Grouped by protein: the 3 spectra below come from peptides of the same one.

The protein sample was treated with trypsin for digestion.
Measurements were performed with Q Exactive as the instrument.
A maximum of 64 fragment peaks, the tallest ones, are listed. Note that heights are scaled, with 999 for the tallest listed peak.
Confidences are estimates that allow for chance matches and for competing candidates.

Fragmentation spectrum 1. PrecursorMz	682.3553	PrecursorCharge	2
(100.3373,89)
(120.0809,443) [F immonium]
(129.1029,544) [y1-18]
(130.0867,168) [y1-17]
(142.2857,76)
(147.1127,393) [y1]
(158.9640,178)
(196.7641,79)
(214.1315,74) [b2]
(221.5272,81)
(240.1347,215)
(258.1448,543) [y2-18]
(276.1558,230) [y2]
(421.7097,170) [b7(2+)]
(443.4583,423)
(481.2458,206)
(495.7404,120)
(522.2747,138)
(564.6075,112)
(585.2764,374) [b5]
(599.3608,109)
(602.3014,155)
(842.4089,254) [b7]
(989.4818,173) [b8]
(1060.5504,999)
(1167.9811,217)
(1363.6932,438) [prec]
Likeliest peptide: GRQNEKEFVEK
Certainty: 0.99

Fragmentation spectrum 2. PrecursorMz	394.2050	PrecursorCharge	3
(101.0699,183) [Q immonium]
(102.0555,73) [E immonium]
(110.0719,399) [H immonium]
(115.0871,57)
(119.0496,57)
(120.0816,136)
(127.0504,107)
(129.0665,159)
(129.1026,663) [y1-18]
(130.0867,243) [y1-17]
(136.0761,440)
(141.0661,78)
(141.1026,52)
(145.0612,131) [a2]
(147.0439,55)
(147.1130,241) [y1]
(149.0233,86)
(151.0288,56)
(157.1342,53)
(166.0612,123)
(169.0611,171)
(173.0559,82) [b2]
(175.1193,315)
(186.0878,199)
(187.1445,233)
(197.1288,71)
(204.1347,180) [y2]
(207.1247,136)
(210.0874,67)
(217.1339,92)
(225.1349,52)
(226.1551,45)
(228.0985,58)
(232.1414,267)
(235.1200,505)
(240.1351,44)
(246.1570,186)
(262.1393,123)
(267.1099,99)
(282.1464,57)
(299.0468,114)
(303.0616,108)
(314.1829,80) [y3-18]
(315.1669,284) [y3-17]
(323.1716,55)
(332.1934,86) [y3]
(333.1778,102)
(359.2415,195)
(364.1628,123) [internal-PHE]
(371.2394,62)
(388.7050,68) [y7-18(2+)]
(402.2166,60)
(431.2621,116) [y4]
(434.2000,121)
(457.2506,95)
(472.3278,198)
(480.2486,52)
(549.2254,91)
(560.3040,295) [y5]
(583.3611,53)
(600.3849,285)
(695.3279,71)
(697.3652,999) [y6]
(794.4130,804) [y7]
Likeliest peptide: DGTIPHEVQGK
Certainty: 0.99

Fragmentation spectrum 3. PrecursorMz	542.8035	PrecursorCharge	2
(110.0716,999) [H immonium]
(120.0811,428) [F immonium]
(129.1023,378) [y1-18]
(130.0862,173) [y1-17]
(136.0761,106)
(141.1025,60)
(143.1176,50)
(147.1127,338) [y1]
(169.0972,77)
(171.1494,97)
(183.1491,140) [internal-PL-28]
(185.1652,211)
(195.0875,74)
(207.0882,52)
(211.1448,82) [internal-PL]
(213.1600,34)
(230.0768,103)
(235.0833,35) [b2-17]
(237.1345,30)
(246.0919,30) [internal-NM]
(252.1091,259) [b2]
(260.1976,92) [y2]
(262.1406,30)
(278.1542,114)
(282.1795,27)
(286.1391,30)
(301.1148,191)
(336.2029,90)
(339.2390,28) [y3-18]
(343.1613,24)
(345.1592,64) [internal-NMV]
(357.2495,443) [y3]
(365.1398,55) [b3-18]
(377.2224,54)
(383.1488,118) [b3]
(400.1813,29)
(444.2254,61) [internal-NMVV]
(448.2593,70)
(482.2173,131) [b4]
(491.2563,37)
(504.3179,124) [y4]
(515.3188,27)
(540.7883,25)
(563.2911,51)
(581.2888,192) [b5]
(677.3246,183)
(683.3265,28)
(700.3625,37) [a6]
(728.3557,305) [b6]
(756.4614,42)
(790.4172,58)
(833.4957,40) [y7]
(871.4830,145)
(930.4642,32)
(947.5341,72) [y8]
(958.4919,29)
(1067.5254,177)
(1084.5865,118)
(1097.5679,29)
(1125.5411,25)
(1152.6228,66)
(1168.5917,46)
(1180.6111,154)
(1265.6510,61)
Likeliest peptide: HNMVVFPLK
Certainty: 0.99
Likely co-fragmented peptide: VVHGGDKFKEPAIINDAVMK, 4+, precursor 542.80. Ions: y2 278.1542, b3 336.2029, y3 377.2224, y4 448.2593, y6 677.3246, y7 790.4172, b10 1097.5679

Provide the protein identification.
Small ribosomal subunit protein uS5 (rpsE, A0AAE6M9H1, Treponema phagedenis).

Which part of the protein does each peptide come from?
GRQNEKEFVEK (10-20), HNMVVFPLK (75-83), DGTIPHEVQGK (84-94).

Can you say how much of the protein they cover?
31 of 172 residues (18%).